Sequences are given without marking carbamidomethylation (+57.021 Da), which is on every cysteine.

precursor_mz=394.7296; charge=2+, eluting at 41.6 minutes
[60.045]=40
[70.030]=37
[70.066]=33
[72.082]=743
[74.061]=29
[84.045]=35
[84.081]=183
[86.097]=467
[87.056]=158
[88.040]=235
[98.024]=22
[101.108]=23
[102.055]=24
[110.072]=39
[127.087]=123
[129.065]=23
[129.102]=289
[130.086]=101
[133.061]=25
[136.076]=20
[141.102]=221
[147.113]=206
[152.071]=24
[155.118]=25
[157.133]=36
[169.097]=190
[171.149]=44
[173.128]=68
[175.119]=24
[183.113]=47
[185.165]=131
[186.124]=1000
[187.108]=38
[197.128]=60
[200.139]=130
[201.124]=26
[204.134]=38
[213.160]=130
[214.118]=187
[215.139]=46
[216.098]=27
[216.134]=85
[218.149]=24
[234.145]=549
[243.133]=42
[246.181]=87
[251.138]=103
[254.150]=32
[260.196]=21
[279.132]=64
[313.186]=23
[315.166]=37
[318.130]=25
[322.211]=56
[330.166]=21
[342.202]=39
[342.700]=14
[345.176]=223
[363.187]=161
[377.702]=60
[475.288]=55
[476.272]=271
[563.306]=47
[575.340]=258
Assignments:
m/z 186.124: a2
m/z 72.082: imm(V)
m/z 234.145: y2
m/z 86.097: imm(L/I)
m/z 129.102: y1-H2O
m/z 476.272: y4
m/z 575.340: y5
m/z 345.176: y3-H2O
m/z 147.113: y1
m/z 214.118: b2
m/z 84.081: imm(K-NH3)
m/z 363.187: y3
m/z 87.056: a1
m/z 185.165: internal VL-CO
m/z 213.160: internal VL
m/z 130.086: y1-NH3
m/z 216.134: y2-H2O
m/z 215.139: internal LE-CO
m/z 243.133: internal LE
m/z 60.045: imm(S)
m/z 342.202: internal VLE
m/z 84.045: imm(E-H2O)
m/z 102.055: imm(E)
m/z 313.186: b3
m/z 101.108: imm(K)
m/z 330.166: internal LES
Hits:
  NVVLESK: secure, 98%
Formula: C34H61N9O12
Theoretical neutral mass: 787.4440 Da
Precursor error: +0.9 ppm
Explained intensity: 71%
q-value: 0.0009
Order taken from the database: N1-V2

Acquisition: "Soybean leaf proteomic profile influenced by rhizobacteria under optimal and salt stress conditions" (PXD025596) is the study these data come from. Species sampled: Glycine max. Recorded for this sample: material: leaf; setting: growth chamber, vermiculite; time: 28 days after planting. Proteins were subjected to digestion with trypsin. Recorded on Q Exactive HF.